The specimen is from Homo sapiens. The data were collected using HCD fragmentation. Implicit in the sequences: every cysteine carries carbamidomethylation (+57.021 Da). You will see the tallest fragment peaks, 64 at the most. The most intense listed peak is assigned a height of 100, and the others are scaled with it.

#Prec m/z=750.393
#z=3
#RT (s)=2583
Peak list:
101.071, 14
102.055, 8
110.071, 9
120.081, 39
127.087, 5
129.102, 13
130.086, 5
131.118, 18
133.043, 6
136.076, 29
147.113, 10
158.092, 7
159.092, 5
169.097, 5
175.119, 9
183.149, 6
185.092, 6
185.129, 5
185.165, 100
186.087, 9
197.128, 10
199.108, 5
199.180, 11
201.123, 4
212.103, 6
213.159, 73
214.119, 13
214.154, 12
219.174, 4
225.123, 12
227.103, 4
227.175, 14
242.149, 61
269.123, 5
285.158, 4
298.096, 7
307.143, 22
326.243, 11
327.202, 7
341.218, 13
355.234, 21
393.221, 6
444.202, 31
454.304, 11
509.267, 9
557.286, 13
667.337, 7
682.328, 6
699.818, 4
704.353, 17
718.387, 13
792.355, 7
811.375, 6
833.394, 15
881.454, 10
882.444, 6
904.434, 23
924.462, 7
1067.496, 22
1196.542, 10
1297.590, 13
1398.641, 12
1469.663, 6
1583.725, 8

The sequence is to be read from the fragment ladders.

The precursor has m/z 750.393 and charge 3+, which gives a neutral mass of 2248.157 Da.

y ladder, starting at 19.018 for water plus a proton, read from the C-terminus:
y1 147.113: +128.095 = K
y2 307.143: +160.030 = C(+57.02)
y3 444.202: +137.059 = H
y4 557.286: +113.084 = L/I
y5 704.353: +147.067 = F
y6 833.394: +129.041 = E
y7 904.434: +71.040 = A
y8 1067.496: +163.062 = Y
y9 1196.542: +129.046 = E
y10 1297.590: +101.048 = T
y11 1398.641: +101.051 = T
y12 1469.663: +71.022 = A
y13 1583.725: +114.062 = N
Remainder from the last y ion to MH+: 665.44 = an unassigned stretch

b series, N-terminal residue first, counted from a proton (1.007):
b2 213.159: +212.152 = a gap (could be L/I + V, in either order)
b3 326.243: +113.084 = L/I
b4 454.304: +128.061 = Q

The complement of y 1583.725 lies 212.14 from b 454.304: a gap (could be L/I + V, in either order)

Partial sequence: [212.152]LQ[212.14]NATTEYAEFLHCK. Read L as L or I.

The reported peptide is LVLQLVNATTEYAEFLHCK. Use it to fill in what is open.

212.152 = LV (calculated 212.152)
212.14 = LV (calculated 212.152)
Peptide mass: 2248.156 Da (calculated).

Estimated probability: 0.99
Peaks accounted for: 147.113 [y1], 307.143 [y2], 444.202 [y3], 557.286 [y4], 704.353 [y5], 833.394 [y6], 904.434 [y7], 1067.496 [y8], 1196.542 [y9], 1297.590 [y10], 1398.641 [y11], 699.818 [y11^2], 1469.663 [y12], 1583.725 [y13], 792.355 [y13^2], 213.159 [b2], 326.243 [b3], 454.304 [b4], 129.102 [y1-H2O], 130.086 [y1-NH3], 185.165 [a2], 158.092 [int NA-CO], 186.087 [int NA], 214.119 [int VN], 214.154 [int LQ-CO], 242.149 [int LQ], 298.096 [int HC], 327.202 [int LVN], 341.218 [int VLQ], 355.234 [int LQL], 101.071 [immonium Q], 102.055 [immonium E], 110.071 [immonium H], 120.081 [immonium F], 133.043 [immonium C(cam)], 136.076 [immonium Y]